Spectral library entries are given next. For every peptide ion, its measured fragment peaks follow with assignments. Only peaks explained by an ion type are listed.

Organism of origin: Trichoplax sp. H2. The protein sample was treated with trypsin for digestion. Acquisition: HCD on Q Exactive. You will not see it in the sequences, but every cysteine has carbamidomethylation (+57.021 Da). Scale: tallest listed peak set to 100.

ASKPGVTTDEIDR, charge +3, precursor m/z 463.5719
102.055[40%] (Imm-E),
131.082[27%] (a2),
159.076[17%] (b2),
175.119[100%] (y1),
240.133[13%] (int. GVT-H2O),
254.150[13%] (int. PGV),
258.144[29%] (int. GVT),
290.145[16%] (y2),
403.229[60%] (y3),
514.265[10%] (y4-H2O),
532.273[59%] (y4),
540.313[17%] (b6),
647.302[81%] (y5),
748.345[42%] (y6)
Confidence: high

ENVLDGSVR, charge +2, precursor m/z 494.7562
72.081[21%] (Imm-V),
84.045[3%] (Imm-E-H2O),
86.097[100%] (Imm-L/I),
87.056[4%] (Imm-N),
226.082[5%] (b2-H2O),
244.092[4%] (b2),
418.239[5%] (y4),
533.267[7%] (y5),
646.361[12%] (y6)
Confidence: high

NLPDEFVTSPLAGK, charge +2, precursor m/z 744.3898
129.102[32%] (y1-H2O),
147.112[11%] (y1),
183.112[15%] (int. VT-H2O),
200.139[100%] (a2),
201.123[12%] (int. VT),
213.087[44%] (int. PD),
242.149[10%] (int. LAG),
275.172[11%] (y3),
342.129[42%] (int. PDE),
485.309[16%] (y5),
572.338[11%] (y6),
630.824[28%] (y12++),
631.328[29%] (y12++ isotope),
673.383[36%] (y7),
772.453[15%] (y8),
919.517[14%] (y9),
1163.612[9%] (y11),
1260.628[37%] (y12)
Confidence: high